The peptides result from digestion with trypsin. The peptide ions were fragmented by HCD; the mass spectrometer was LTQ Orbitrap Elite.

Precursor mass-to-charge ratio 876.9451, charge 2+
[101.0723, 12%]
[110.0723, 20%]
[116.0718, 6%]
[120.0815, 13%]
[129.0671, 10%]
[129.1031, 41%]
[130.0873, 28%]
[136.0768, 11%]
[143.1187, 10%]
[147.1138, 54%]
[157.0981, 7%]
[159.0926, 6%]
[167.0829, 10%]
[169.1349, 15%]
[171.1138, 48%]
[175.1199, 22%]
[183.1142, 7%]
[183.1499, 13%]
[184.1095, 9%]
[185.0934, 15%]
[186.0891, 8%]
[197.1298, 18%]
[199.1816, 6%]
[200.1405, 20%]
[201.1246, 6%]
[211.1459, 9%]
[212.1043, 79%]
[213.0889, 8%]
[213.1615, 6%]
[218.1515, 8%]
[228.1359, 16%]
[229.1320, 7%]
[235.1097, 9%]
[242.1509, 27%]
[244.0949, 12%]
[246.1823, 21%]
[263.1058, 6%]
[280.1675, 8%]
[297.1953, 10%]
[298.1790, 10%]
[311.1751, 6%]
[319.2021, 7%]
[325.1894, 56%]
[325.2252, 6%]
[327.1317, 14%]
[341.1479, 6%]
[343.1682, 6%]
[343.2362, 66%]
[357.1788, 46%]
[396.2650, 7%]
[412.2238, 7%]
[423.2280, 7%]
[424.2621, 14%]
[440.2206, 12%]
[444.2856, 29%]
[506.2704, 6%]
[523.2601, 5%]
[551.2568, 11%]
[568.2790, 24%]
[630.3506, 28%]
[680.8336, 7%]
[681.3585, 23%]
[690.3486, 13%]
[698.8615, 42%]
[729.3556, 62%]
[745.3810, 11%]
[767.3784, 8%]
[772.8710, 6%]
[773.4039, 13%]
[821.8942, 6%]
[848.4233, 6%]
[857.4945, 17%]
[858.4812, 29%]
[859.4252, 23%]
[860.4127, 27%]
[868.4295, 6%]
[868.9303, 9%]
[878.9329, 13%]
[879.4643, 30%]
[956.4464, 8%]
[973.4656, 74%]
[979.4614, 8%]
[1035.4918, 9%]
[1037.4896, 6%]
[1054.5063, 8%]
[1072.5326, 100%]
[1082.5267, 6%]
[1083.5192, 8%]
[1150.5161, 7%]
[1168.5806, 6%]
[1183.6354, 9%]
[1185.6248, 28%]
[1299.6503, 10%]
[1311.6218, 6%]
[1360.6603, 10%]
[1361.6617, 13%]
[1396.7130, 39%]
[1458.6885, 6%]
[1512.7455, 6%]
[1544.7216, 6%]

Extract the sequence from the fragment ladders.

Precursor m/z 876.9451 at 2+ works out to 1751.876 Da neutral mass.

Stepping through the y ions from the C-terminus, beginning from water plus a proton (19.018):
y1 147.1138: +128.0960 = K
y2 246.1823: +99.0685 = V
y3 343.2362: +97.0539 = P
y4 444.2856: +101.0494 = T
y 630.3506: +186.0650 = possibly W, or A + D, or E + G (order not shown)
y 745.3810: +115.0304 = D
y 859.4252: +114.0442 = N
y 973.4656: +114.0404 = N
y 1072.5326: +99.0670 = V
y 1185.6248: +113.0922 = L/I
y 1299.6503: +114.0255 = N
y 1396.7130: +97.0627 = P
Delta mass, final y ion to intact peptide (MH+): 356.17 = residues not identified by this step

b ladder from the N-terminus, baseline proton = 1.007:
b2 171.1138: +170.1065 = possibly A + V, or G + L/I (order not shown)
b3 242.1509: +71.0371 = A
b4 357.1788: +115.0279 = D
b6 568.2790: +211.1002 = possibly N + P (order not shown)
b7 681.3585: +113.0795 = L/I

So far the sequence reads <170.1065>ADPNLVNND<186.0650>TPVK, with masses in place of the unread parts. L = Leu or Ile.

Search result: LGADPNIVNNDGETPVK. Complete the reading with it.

- LG: calculated 170.106, observed 170.1065
- GE: calculated 186.064, observed 186.0650
Whole peptide: calculated 1751.869 Da, measured 1751.876.

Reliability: confident
Fragment assignments: y10 1072.5326; int(PN) 212.1043; y9 973.4656; y3 343.2362; int(PNI) 325.1894; y1 147.1138; b2 171.1138; b4 357.1788; y13^2 698.8615; y1-H2O 129.1031; y13 1396.7130; y4 444.2856; y6 630.3506; y1-NH3 130.0873; y11 1185.6248; b3 242.1509; b6 568.2790; b7 681.3585; y8 859.4252; y2 246.1823; int(NI-CO) 200.1405; int(PV) 197.1298; int(NI) 228.1359; int(DP-CO) 185.0934; int(PV-CO) 169.1349; int(DPN) 327.1317; y13-NH3^2 690.3486; int(GA-CO) 101.0723; int(GAD) 244.0949; y7 745.3810; b6-NH3 551.2568; y12 1299.6503; a2 143.1187; int(TPV) 298.1790; int(GA) 129.0671; parent-NH3^2 M+1 868.9303; int(PN-CO) 184.1095; int(DP) 213.0889; y9-NH3 956.4464; int(TPV-H2O) 280.1675; parent-NH3^2 868.4295; int(IV) 213.1615; int(GADP) 341.1479; y11-NH3 1168.5806; y3-H2O 325.2252